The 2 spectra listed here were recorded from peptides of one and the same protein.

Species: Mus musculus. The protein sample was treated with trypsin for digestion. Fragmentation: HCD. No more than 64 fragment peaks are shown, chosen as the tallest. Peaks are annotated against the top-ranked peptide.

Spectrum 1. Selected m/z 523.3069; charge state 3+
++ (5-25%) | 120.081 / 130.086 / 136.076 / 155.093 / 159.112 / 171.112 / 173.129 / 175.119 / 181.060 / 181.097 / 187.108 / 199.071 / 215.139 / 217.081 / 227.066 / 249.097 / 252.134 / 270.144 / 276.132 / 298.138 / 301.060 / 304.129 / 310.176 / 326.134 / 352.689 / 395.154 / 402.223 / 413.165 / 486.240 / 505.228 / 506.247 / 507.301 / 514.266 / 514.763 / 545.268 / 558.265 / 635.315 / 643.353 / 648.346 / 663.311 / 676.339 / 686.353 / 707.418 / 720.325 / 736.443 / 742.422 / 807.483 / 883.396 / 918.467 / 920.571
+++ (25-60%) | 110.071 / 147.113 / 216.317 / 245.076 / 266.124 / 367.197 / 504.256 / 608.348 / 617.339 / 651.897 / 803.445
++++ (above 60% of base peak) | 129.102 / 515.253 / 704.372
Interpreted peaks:
- y1, 175.119
- y4, 507.301
- y5, 608.348
- y6, 736.443
- y7, 807.483
- y8, 920.571
- y12^2+, 651.897
- b2, 266.124
- b6, 648.346
- y13-17^2+, 707.418
- b2-17, 249.097
- PTA-18 internal, 252.134
- PTA internal, 270.144
- immonium H, 110.071
- immonium F, 120.081
Possible peptides:
- HQPTAIIAKTFKGR [very high]

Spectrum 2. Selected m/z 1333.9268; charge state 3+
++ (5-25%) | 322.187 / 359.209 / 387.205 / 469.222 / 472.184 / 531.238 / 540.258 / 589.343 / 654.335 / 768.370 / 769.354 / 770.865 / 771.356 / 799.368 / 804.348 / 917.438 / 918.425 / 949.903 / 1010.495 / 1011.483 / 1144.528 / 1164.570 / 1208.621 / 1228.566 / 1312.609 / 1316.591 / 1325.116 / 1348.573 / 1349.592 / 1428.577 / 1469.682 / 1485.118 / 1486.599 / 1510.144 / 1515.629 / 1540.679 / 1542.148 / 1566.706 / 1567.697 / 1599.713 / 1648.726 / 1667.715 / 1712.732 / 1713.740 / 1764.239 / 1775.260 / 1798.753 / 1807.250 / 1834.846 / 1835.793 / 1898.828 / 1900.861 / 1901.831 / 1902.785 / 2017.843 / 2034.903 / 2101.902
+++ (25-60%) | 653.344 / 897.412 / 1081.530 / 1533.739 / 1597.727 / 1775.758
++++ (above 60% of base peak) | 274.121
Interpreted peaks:
- y2, 322.187
- y3, 469.222
- y4, 540.258
- y5, 653.344
- y6, 768.370
- y7, 897.412
- y8, 1010.495
- y9, 1081.530
- y10, 1228.566
- y13^2+, 770.865
- y14, 1597.727
- y14^2+, 799.368
- y17, 1898.828
- y17^2+, 949.903
- y25^2+, 1348.573
- y28^2+, 1542.148
- b3, 274.121
- b4, 387.205
- b8, 804.348
- b9, 917.438
- b18, 1901.831
- y5-64, 589.343
- y10-64, 1164.570
- y14-64, 1533.739
- y25-64^2+, 1316.591
- y33-17^2+, 1798.753
- b15-18, 1567.697
- a4, 359.209
Possible peptides:
- MAAISESNINLC(+57.02)GSHC(+57.02)GVSIGEDGPSQM(+15.99)ALEDLAM(+15.99)FR [very high]

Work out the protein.
Transketolase (Tkt, P40142).

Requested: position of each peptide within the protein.
HQPTAIIAKTFKGR (233-246), MAAISESNINLCGSHCGVSIGEDGPSQMALEDLAMFR (402-438).

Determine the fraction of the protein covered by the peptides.
The protein has 623 residues and they cover 51 of them (8%).